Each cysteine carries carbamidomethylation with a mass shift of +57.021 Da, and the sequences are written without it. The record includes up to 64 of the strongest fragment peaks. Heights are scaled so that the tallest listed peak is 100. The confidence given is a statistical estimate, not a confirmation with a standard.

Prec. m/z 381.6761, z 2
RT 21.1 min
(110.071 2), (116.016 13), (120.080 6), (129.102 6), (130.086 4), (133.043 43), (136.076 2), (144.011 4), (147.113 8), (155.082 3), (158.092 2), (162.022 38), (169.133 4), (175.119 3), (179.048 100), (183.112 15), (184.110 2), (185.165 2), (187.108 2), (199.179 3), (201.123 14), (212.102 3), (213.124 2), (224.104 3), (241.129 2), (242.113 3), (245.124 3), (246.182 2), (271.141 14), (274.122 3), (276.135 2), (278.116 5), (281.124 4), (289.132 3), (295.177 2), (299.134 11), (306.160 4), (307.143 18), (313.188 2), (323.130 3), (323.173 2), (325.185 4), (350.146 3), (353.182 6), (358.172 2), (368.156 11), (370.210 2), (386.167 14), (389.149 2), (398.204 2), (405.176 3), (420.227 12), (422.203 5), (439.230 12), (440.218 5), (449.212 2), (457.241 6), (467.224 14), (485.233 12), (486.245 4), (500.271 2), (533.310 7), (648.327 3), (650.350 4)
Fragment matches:
  179.048 y1
  278.116 y2
  386.167 b4
  485.233 b5
  368.156 b4-H2O
  467.224 b5-H2O
  358.172 a4
  457.241 a5
  133.043 imm C(cam)
Plausible peptides: {"QAGEVVC": "moderate"}

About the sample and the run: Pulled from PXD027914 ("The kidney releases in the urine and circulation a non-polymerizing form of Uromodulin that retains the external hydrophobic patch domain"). Sample organism: Homo sapiens. Conditions of this sample: material: urine; method: Orbitrap Exploris 480, FAIMS 3 compensation voltages, 180 min gradient. The sample was digested using trypsin. Fragmentation used: HCD.